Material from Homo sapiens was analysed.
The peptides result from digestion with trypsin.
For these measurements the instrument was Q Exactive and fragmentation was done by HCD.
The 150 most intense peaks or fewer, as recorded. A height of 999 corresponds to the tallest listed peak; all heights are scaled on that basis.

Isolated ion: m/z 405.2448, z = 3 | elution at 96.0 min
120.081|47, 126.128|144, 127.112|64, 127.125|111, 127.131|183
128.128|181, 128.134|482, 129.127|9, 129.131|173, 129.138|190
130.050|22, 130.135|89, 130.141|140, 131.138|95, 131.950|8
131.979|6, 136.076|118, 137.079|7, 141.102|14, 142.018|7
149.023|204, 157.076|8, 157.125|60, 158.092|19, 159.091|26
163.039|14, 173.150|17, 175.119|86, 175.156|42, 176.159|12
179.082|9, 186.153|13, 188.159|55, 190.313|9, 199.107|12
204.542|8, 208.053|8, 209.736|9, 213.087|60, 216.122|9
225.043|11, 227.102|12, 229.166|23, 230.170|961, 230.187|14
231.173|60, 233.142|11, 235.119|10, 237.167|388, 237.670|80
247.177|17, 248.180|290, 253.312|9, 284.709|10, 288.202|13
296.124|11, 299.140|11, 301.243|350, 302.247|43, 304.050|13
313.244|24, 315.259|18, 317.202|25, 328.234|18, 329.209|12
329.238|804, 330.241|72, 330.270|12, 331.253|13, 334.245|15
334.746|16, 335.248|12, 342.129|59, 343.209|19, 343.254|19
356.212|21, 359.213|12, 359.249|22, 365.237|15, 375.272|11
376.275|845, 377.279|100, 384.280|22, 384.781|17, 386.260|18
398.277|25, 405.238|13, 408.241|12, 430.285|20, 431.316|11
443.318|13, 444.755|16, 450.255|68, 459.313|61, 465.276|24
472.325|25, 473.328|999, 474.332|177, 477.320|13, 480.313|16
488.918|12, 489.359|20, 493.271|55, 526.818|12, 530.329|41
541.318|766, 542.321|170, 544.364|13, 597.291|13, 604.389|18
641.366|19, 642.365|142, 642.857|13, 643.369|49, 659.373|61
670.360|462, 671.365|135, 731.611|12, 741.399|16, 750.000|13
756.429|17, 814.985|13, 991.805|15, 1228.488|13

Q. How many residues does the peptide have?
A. Residue count: 7.

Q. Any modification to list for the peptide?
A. Yes, it has a TMT 6/10/11-plex tag on the N-terminus and a TMT 6/10/11-plex tag on K7.

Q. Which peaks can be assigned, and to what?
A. {"126.128": "reporter ion", "127.125": "reporter ion", "127.131": "reporter ion", "128.128": "reporter ion", "128.134": "reporter ion", "129.127": "reporter ion", "129.131": "reporter ion", "129.138": "reporter ion", "130.135": "reporter ion", "130.141": "reporter ion", "131.138": "reporter ion", "213.087": "internal-PD", "230.170": "cleaved tag", "231.173": "cleaved tag iso1", "237.167": "y2(2+)", "237.670": "y2(2+) iso1", "301.243": "a1", "302.247": "a1 iso1", "329.238": "b1", "330.241": "b1 iso1", "342.129": "internal-PDE", "359.249": "y1-17", "376.275": "y1", "377.279": "y1 iso1", "473.328": "y2", "474.332": "y2 iso1", "541.318": "b3", "542.321": "b3 iso1", "544.364": "y3", "642.365": "a4", "643.369": "a4 iso1", "670.360": "b4", "671.365": "b4 iso1", "741.399": "b5"}

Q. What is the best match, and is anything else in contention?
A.
1. [+229.1629]-VPDEAPK[+229.1629] (90%)

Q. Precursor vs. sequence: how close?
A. The computed m/z is 405.2446; the error is therefore +0.5 ppm.

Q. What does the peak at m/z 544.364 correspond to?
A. The ion y3 accounts for m/z 544.364: the last 3 residues (APK), charge 1+.